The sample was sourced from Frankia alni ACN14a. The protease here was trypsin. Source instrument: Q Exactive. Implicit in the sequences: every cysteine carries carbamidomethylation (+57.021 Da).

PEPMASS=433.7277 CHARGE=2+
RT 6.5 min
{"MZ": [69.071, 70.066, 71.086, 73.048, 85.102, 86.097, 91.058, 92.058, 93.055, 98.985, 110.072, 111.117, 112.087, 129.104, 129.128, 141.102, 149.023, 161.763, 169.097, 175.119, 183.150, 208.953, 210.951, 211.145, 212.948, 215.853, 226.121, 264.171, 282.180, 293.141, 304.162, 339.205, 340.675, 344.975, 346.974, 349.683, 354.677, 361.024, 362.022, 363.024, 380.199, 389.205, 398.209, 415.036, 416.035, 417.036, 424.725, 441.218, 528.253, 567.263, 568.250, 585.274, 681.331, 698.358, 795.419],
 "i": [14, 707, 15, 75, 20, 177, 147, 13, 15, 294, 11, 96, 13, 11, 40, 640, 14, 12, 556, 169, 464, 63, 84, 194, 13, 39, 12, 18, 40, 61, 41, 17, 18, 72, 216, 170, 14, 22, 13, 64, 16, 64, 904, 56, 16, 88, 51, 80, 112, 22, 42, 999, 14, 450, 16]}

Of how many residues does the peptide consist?
8 amino acid residues.

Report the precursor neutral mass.
From (m/z − 1.00728) × 2 we get 865.441 Da.

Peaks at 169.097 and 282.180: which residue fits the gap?
The residue matching the gap of 113.083 is leucine or isoleucine (L/I), residue mass 113.084.

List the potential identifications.
1. APLGSHER - very high, 99%

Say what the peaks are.
70.07 -> imm P; 86.10 -> imm L/I; 110.07 -> imm H; 112.09 -> imm R-NH3; 141.10 -> a2+; 169.10 -> b2+; 175.12 -> y1+; 183.15 -> PL-CO internal; 211.15 -> PL internal; 264.17 -> b3-H2O+; 282.18 -> b3+; 293.14 -> y5++; 304.16 -> y2+; 339.21 -> b4+; 340.68 -> y6-H2O++; 349.68 -> y6++; 389.21 -> y7-H2O++; 398.21 -> y7++; 424.73 -> precursor-H2O++; 441.22 -> y3+; 528.25 -> y4+; 567.26 -> y5-H2O+; 568.25 -> y5-NH3+; 585.27 -> y5+; 681.33 -> y6-NH3+; 698.36 -> y6+; 795.42 -> y7+

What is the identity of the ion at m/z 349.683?
That peak, m/z 349.683, is y6++: the last 6 residues (LGSHER), charge 2+.

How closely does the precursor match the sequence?
The calculated m/z equals 433.7276; accordingly, the error equals +0.3 ppm.

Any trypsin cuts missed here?
No, none.

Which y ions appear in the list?
y1, y2, y3, y4, y5, y6 and y7.